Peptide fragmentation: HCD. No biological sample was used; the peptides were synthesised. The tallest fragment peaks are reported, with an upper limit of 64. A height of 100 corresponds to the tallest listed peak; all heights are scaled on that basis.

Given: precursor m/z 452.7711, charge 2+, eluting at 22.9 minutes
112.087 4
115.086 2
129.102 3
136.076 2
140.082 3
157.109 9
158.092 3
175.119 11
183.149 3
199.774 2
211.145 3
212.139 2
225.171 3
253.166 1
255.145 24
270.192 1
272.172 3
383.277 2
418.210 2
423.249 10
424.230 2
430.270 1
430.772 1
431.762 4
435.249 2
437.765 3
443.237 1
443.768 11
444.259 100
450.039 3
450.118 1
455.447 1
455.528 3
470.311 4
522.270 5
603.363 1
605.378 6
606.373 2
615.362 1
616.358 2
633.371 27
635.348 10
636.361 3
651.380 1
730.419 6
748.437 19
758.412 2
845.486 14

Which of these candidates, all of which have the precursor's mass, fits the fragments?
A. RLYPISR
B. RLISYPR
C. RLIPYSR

Answer: B
Count the b and y ions that match: 5 for A, 10 for B and 7 for C.

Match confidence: 0.99
Assigned peaks: 444.26 (p-17^2), 633.37 (b5), 255.15 (y2-17), 748.44 (y6), 443.77 (p-18^2), 175.12 (y1), 635.35 (y5), 157.11 (y1-18), 605.38 (a5), 730.42 (b6), 522.27 (y4), 470.31 (b4), 112.09 (imm R-17), 272.17 (y2), 158.09 (y1-17), 383.28 (b3), 136.08 (imm Y), 418.21 (y3-17), 615.36 (b5-18), 253.17 (b2-17), 270.19 (b2)